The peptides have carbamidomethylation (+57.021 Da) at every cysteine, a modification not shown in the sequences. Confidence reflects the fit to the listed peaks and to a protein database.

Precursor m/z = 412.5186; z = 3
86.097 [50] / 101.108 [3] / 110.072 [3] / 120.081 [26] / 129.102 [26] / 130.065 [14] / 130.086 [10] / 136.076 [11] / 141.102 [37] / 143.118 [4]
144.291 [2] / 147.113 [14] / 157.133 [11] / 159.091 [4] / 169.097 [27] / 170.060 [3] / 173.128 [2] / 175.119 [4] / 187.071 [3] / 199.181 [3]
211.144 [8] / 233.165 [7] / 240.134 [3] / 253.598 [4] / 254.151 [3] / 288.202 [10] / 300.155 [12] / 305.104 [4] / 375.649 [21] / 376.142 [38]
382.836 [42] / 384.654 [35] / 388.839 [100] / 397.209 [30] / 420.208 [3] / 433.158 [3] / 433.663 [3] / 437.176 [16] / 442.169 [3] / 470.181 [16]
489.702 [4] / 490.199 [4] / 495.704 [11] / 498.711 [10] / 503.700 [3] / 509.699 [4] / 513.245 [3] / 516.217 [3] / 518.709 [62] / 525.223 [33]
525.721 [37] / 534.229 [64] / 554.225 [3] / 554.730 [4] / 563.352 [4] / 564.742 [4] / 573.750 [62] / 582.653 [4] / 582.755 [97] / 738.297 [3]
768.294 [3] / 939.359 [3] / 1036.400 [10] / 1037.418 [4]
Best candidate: none found

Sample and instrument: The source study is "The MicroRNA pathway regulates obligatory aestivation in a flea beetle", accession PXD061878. The sample was obtained from Psylliodes chrysocephalus. Conditions of this sample: material: whole body, adult females (pool of 4). Proteolysis: trypsin. Fragmentation: HCD; instrument: Q Exactive.